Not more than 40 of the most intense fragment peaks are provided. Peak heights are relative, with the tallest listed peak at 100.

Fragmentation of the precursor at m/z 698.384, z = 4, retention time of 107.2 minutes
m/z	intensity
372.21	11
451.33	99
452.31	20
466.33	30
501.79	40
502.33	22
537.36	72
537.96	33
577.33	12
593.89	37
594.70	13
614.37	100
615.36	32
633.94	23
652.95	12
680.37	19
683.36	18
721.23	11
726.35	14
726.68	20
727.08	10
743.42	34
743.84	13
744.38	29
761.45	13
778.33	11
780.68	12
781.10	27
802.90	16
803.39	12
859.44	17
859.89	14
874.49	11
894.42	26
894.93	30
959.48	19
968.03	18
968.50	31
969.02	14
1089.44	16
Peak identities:
mz,ion
451.33,y1 +K[+304.2071]
614.37,y2 +Y
743.42,y3 +E
537.96,y6++ +AFL
652.95,y8++ +DD
802.90,y11++ +NVS
859.89,y12++ +L
761.45,b5
874.49,b6 +L
593.89,b10++
743.84,b13++ +NVS
894.42,b16++ +DDA
968.50,b17++ +F
1089.44,b19++ +LE
726.35,y3-NH3
452.31,y1 iso1
615.36,y2 iso1
Peptide call: [+304.2071]-NALSALGAALNVSDDAFLEYK[+304.2071]
Certainty: confident, 99%
Backbone bonds with an ion: 11 of 20
Protein match: Putative membrane protein (KY5_2045, A0A291Q6F1)
Protein positions: 148-168
Observed mass: 2789.507 Da
Residues whose order the peaks leave open: N1-A5, G7-A9, N11-S13

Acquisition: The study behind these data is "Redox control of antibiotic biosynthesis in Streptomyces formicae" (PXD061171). Sample source (organism): Streptomyces formicae. Recorded for this sample: material: whole-cell biomass; medium: SFM agar; time: 5 days growth. The proteins had been digested by trypsin. Mass spectrometer Orbitrap Eclipse, fragmentation CID. Fragment m/z values are accurate only to about 0.5.